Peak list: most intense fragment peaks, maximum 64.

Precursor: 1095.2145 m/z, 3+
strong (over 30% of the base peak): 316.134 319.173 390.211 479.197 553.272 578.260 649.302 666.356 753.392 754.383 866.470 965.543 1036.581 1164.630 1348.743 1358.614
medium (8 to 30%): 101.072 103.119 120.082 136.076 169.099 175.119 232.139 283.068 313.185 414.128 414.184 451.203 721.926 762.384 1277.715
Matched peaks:
y1 +R: 175.12
y2 +G: 232.14
y3 +S: 319.17
y4 +A: 390.21
y5 +Y: 553.27
y6 +L: 666.36
y7 +S: 753.39
y8 +L: 866.47
y9 +V: 965.54
y10 +A: 1036.58
y11 +Q: 1164.63
y12 +I: 1277.72
y13 +A: 1348.74
b11: 1358.61
int PA: 169.10
int AIQ: 313.19
int PAM[Oxidation]: 316.13
int PAM[Oxidation]Y: 479.20
int PAM[Oxidation]YVA: 649.30
immonium Q: 101.07
immonium F: 120.08
immonium Y: 136.08
Possible identities: {"MTQIM[Oxidation]FETFNVPAM[Oxidation]YVAIQAVLSLYASGR": "toss-up", "M[Oxidation]TQIMFETFNVPAM[Oxidation]YVAIQAVLSLYASGR": "long shot", "M[Oxidation]TQIM[Oxidation]FETFNVPAMYVAIQAVLSLYASGR": "long shot"}
The peaks do not settle the modification site.

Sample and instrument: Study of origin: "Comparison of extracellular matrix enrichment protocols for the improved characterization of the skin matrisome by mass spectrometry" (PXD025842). Species of origin: Mus musculus. enzyme=trypsin. Mass spectrometer: Q Exactive HF.